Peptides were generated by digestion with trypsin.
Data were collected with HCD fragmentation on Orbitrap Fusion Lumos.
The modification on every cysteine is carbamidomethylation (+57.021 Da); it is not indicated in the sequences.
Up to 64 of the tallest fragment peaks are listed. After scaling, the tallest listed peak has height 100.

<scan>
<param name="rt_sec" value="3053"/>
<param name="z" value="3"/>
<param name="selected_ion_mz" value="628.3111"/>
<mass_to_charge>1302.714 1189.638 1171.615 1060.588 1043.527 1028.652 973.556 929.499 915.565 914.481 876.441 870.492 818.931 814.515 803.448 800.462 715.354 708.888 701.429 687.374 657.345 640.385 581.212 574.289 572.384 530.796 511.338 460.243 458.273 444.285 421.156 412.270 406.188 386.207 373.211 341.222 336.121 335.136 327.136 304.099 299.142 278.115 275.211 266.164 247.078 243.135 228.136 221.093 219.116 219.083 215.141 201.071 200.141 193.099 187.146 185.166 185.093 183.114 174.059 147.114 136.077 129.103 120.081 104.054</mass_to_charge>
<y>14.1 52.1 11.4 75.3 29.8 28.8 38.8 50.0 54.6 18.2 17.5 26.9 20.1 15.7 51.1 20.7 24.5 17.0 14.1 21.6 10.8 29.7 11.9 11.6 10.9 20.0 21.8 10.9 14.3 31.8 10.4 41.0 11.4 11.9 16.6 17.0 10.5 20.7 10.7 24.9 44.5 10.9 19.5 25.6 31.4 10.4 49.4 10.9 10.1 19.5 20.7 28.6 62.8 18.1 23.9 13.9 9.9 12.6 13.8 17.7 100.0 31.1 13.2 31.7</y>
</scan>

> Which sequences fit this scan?
MDGYNLESGLYEVHKK
Match confidence: 0.99
Could also be: none

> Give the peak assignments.
y1+ +K (147.114) | y2+ +K (275.211) | y3+ +H (412.270) | y4+ +V (511.338) | y5+ +E (640.385) | y6+ +Y (803.448) | y8+ +GL (973.556) | y9+ +S (1060.588) | y9++ (530.796) | y10+ +E (1189.638) | y11+ +L (1302.714) | y12++ +N (708.888) | y14++ +GY (818.931) | y15++ +D (876.441) | b2+ +MD (247.078) | b3+ +G (304.099) | b5+ +YN (581.212) | y1-H2O+ (129.103) | y10-H2O+ (1171.615) | a2+ (219.083) | internal-GY-CO (193.099) | internal-NL-CO (200.141) | internal-LE-CO (215.141) | internal-GY (221.093) | internal-NL (228.136) | internal-LE (243.135) | internal-HK (266.164) | internal-YN (278.115) | internal-GYN (335.136) | internal-DGY (336.121) | immonium M (104.054) | immonium Y (136.077)

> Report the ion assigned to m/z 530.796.
m/z 530.796 = y9++; the last 9 residues (SGLYEVHKK), charge 2+.

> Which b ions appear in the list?
b2, b3 and b5.